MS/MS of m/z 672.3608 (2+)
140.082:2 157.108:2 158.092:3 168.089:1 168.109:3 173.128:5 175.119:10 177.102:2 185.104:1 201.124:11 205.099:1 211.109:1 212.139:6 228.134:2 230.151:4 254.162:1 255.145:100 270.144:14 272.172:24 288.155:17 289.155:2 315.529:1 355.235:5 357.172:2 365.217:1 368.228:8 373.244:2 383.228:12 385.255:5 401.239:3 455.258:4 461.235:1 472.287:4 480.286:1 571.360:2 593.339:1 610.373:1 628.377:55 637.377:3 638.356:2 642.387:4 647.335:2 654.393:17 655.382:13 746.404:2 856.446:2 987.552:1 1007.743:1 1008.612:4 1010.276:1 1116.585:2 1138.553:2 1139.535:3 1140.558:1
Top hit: VQELQVSVQEGK, strong
Chemical formula: C57H98N16O21; Theoretical neutral mass: 1342.7092 Da; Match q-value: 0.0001
Interpreted peaks:
856.446 → y8-18
1116.585 → y10
647.335 → y6
228.134 → b2
746.404 → y7
357.172 → b3
987.552 → y9
461.235 → y4
211.109 → b2-17

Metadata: Biological source: Mus musculus. Peptides were generated by digestion with trypsin. Spectra were recorded on Orbitrap Exploris 480 using HCD fragmentation.